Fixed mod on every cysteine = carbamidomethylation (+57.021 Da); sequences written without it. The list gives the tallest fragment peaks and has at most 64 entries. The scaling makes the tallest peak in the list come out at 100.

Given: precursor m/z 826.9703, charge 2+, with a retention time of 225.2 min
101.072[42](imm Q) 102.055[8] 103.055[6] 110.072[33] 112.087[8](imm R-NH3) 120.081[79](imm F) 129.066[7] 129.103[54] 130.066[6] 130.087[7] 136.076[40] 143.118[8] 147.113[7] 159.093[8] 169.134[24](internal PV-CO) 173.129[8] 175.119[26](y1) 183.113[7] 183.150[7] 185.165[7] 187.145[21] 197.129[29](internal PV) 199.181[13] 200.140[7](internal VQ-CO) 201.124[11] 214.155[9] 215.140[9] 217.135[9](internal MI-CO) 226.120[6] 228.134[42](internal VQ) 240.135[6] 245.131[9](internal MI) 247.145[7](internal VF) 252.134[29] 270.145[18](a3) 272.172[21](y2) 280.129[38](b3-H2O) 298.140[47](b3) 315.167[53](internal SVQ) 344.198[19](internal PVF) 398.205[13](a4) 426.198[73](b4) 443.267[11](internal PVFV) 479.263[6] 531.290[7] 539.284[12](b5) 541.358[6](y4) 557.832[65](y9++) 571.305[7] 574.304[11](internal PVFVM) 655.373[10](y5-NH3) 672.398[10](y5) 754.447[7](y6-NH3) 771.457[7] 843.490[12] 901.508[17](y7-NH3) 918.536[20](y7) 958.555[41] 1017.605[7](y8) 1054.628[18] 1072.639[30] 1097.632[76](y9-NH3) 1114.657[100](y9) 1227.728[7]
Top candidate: (pyro)-QSVQIPVFVMIRPR, probability 0.99
Formula: C76H125N21O18S | Precursor mass error: +1.7 ppm | Explained intensity: 67%

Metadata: The sample under study is from Homo sapiens. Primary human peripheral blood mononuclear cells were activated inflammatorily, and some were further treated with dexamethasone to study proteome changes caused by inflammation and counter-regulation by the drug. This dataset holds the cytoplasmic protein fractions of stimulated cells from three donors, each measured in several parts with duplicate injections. The sample: material: peripheral blood mononuclear cells; treatment: inflammatory stimulation; extract: cytoplasmic protein fraction; method: Q Exactive, shotgun LC-MS/MS. Digestion: trypsin. Precursor fragmentation: HCD.